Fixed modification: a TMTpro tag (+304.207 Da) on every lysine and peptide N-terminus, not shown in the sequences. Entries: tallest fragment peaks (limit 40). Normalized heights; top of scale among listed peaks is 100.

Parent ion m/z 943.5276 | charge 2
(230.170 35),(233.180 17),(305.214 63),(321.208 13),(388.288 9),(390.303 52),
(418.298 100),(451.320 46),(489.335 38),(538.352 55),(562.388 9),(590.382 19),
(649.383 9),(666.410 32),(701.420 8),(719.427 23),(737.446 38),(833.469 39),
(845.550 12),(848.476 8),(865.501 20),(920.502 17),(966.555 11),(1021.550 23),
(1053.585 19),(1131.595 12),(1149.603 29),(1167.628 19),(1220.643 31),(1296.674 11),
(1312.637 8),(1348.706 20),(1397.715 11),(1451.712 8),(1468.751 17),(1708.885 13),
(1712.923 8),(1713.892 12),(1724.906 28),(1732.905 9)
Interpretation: IATENSTQAQSK
Match confidence: 99%
Other possibilities: none
Mass error: +0.2 ppm
Bond coverage: 11 of 11
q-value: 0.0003
Source protein: Interferon-stimulated 20 kDa exonuclease-like 2 (Isg20l2, Q3U1G5)
Neutral mass: 1885.041 Da
Residues the ladder does not order: none
Ion assignments:
305.214	tag ion
390.303	a1
418.298	b1
451.320	y1
489.335	b2
538.352	y2
562.388	a3
590.382	b3
649.383	y3-17
666.410	y3
701.420	b4-18
719.427	b4
737.446	y4
833.469	b5
848.476	y5-17
865.501	y5
920.502	b6
966.555	y6
1021.550	b7
1053.585	y7
1131.595	b8-18
1149.603	b8
1167.628	y8
1220.643	b9
1296.674	y9
1348.706	b10
1397.715	y10
1468.751	y11

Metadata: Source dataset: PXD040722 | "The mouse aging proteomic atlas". Organism of origin: Mus musculus. Proteolysis: trypsin. The instrument in this experiment was Orbitrap Fusion Lumos.